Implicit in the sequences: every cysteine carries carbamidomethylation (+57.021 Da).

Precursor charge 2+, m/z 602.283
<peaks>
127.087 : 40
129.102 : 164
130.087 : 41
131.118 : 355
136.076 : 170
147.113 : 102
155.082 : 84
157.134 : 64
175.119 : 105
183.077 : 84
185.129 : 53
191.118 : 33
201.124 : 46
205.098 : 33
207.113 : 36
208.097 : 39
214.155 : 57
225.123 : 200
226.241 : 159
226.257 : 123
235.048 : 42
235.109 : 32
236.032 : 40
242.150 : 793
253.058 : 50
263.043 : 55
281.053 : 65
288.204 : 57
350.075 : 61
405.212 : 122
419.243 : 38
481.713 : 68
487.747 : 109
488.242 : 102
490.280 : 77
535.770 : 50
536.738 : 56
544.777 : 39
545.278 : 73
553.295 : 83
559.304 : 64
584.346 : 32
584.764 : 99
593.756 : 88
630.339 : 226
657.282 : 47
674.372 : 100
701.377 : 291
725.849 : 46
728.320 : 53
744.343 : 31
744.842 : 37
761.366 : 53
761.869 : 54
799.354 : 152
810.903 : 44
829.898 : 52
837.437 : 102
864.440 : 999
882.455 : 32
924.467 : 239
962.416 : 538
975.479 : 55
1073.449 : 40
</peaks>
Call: LQYAAS(ph)AMIR (very strong)
Theoretical neutral mass: 1202.5519 Da; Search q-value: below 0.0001
Peak labels: 136.08: Y immonium, 175.12: y1, 207.11: int(YA-CO), 214.16: a2, 225.12: b2-NH3, 235.11: int(YA), 242.15: b2, 288.20: y2, 405.21: b3, 419.24: y3, 481.71: y8++, 490.28: y4, 536.74: y9-H2O++, 553.30: precursor-H3PO4++, 559.30: y5-H3PO4, 630.34: y6-H3PO4, 657.28: y5, 701.38: y7-H3PO4, 728.32: y6, 799.35: y7, 864.44: y8-H3PO4, 962.42: y8, 1073.45: y9-NH3

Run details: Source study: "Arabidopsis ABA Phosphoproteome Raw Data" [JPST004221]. Source organism: Arabidopsis thaliana. Experimental condition: strain: Col-0; genotype: wild type; material: shoot; treatment: abscisic acid (ABA); dose: 50 µM; time: 90 min; extract: phosphopeptide enrichment (HAMMOC). Proteolysis: trypsin. The spectra come from Q Exactive, and fragmentation was by HCD.